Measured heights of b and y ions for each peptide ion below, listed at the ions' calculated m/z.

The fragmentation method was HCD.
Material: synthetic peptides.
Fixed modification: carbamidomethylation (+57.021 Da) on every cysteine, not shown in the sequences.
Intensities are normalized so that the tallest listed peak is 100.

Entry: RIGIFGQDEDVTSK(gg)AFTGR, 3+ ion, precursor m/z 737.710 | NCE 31
	175.1190,8 [y1]
	232.1404,16 [y2]
	270.1924,5 [b2]
	322.6976,2 [b6++]
	327.2139,4 [b3]
	333.1881,23 [y3]
	397.2194,16 [y6++]
	440.2980,39 [b4]
	440.7354,21 [y7++]
	444.2403,5 [b8++]
	480.2565,45 [y4]
	491.2592,28 [y8++]
	508.7616,5 [b9++]
	540.7935,8 [y9++]
	551.2936,75 [y5]
	566.2751,22 [b10++]
	587.3664,40 [b5]
	598.3069,3 [y10++]
	615.8093,5 [b11++]
	644.3879,13 [b6]
	662.8282,2 [y11++]
	666.3331,15 [b12++]
	720.3417,4 [y12++]
	772.4464,25 [b7]
	793.4315,35 [y6]
	830.9181,3 [b14++]
	866.4366,4 [b15++]
	880.4636,75 [y7]
	887.4734,34 [b8]
	981.5112,100 [y8]
	1016.5160,16 [b9]
	1080.5796,14 [y9]
	1131.5430,93 [b10]
	1195.6066,14 [y10]
	1230.6113,25 [b11]
	1324.6492,3 [y11]
	1331.6591,11 [b12]
	1418.6910,6 [b13]
	1439.6761,2 [y12]

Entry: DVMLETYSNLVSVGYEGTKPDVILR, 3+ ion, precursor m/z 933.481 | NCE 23
	175.1190,4 [y1]
	215.1026,38 [b2]
	288.2030,3 [y2]
	346.1431,76 [b3]
	401.2871,3 [y3]
	459.2272,28 [b4]
	499.8033,4 [y9++]
	500.3555,5 [y4]
	588.2698,20 [b5]
	674.3670,20 [y12++]
	689.3174,13 [b6]
	712.4352,9 [y6]
	723.9012,6 [y13++]
	767.4172,29 [y14++]
	816.9514,25 [y15++]
	840.5302,3 [y7]
	852.3808,4 [b7]
	873.4935,13 [y16++]
	930.5149,29 [y17++]
	939.4128,3 [b8]
	974.0309,76 [y18++]
	998.5993,6 [y9]
	1055.5626,59 [y19++]
	1092.5302,3 [b20++]
	1106.0864,100 [y20++]
	1127.6418,4 [y10]
	1166.5398,8 [b10]
	1170.6077,92 [y21++]
	1227.1498,38 [y22++]
	1265.6083,3 [b11]
	1292.6700,13 [y23++]
	1347.7267,10 [y12]
	1446.7952,3 [y13]
	1533.8271,4 [y14]

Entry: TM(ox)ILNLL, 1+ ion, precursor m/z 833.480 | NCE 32
	245.1860,4 [y2]
	249.0903,100 [b2]
	359.2289,2 [y3]
	362.1744,84 [b3]
	475.2585,21 [b4]
	589.3014,17 [b5]
	702.3855,17 [b6]

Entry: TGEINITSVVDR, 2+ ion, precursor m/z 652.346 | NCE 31
	159.0764,25 [b2]
	175.1190,34 [y1]
	288.1190,68 [b3]
	290.1459,8 [y2]
	389.2143,18 [y3]
	401.2031,10 [b4]
	488.2827,11 [y4]
	515.2460,10 [b5]
	575.3148,31 [y5]
	628.3301,8 [b6]
	676.3624,100 [y6]
	789.4465,36 [y7]
	903.4894,86 [y8]
	915.4782,3 [b9]
	1016.5735,29 [y9]
	1145.6161,4 [y10]
	1202.6376,1 [y11]

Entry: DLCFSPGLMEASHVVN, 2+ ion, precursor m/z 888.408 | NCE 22
	133.0608,5 [y1]
	229.1183,6 [b2]
	232.1292,8 [y2]
	331.1976,1 [y3]
	389.1489,61 [b3]
	468.2565,4 [y4]
	536.2173,27 [b4]
	555.2885,6 [y5]
	577.2872,7 [y11++]
	620.8032,5 [y12++]
	623.2494,64 [b5]
	626.3256,11 [y6]
	694.3373,6 [y13++]
	720.3021,2 [b6]
	723.3130,4 [b13++]
	755.3682,11 [y7]
	772.8472,14 [b14++]
	774.3527,40 [y14++]
	777.3236,3 [b7]
	822.3815,51 [b15++]
	886.4088,22 [y8]
	890.4077,12 [b8]
	999.4928,4 [y9]
	1056.5143,6 [y10]
	1150.4907,2 [b10]
	1153.5670,100 [y11]
	1221.5278,2 [b11]
	1240.5990,38 [y12]
	1387.6675,14 [y13]

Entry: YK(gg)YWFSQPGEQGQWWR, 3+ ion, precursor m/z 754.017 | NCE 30
	136.0744,13 [Imm-Y]
	175.1190,14 [y1]
	361.1983,17 [y2]
	406.2085,14 [b2]
	451.7134,3 [b5++]
	495.2330,4 [y7++]
	547.2776,21 [y3]
	569.2719,10 [b3]
	572.2701,100 [y9++]
	675.3362,8 [y4]
	732.3576,36 [y5]
	755.3511,18 [b4]
	860.4162,31 [y6]
	902.4196,19 [b5]
	989.4588,20 [y7]
	1046.4802,29 [y8]
	1117.5101,17 [b7]
	1143.5330,95 [y9]

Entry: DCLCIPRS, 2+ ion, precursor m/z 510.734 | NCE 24
	106.0499,8 [y1]
	262.1510,4 [y2]
	276.0649,75 [b2]
	316.6629,2 [y5++]
	359.2037,86 [y3]
	373.2049,7 [y6++]
	389.1489,24 [b3]
	453.2202,11 [y7++]
	472.2878,32 [y4]
	549.1796,20 [b4]
	632.3185,100 [y5]
	662.2637,9 [b5]
	745.4025,76 [y6]
	915.4175,5 [b7]

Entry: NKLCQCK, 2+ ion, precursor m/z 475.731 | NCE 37
	147.1128,48 [y1]
	243.1452,22 [b2]
	307.1435,82 [y2]
	356.2292,22 [b3]
	418.7095,21 [y6++]
	435.2020,16 [y3]
	595.2327,100 [y4]
	708.3168,93 [y5]

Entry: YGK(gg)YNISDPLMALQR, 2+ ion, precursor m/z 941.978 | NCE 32
	175.1190,8 [y1]
	303.1775,7 [y2]
	416.2616,7 [y3]
	463.2299,41 [b3]
	487.2987,12 [y4]
	618.3392,6 [y5]
	626.2933,14 [b4]
	740.3362,7 [b5]
	828.4760,100 [y7]
	853.4203,7 [b6]
	943.5030,15 [y8]
	1030.5350,55 [y9]
	1055.4792,3 [b8]
	1143.6190,20 [y10]
	1257.6620,29 [y11]
	1420.7253,26 [y12]

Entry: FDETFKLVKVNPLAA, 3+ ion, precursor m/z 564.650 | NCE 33
	161.0921,100 [y2]
	263.1026,74 [b2]
	371.2289,9 [y4]
	392.1452,24 [b3]
	493.1929,20 [b4]
	604.3397,7 [b10++]
	640.2613,8 [b5]
	661.3611,56 [b11++]
	709.8876,20 [b12++]
	712.4352,5 [y7]
	766.4296,19 [b13++]
	768.3563,6 [b6]
	772.9377,6 [y14++]
	801.9481,4 [b14++]
	881.4404,21 [b7]
	980.5088,38 [b8]
	1321.7151,4 [b11]

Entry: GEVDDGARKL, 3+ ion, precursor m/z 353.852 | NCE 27
	132.1019,9 [y1]
	187.0713,52 [b2]
	244.1712,3 [y4++]
	260.1969,6 [y2]
	272.6819,44 [y5++]
	330.1954,42 [y6++]
	387.7089,72 [y7++]
	416.2980,8 [y3]
	437.2431,35 [y8++]
	487.3351,12 [y4]
	544.3566,94 [y5]
	659.3835,84 [y6]
	774.4105,100 [y7]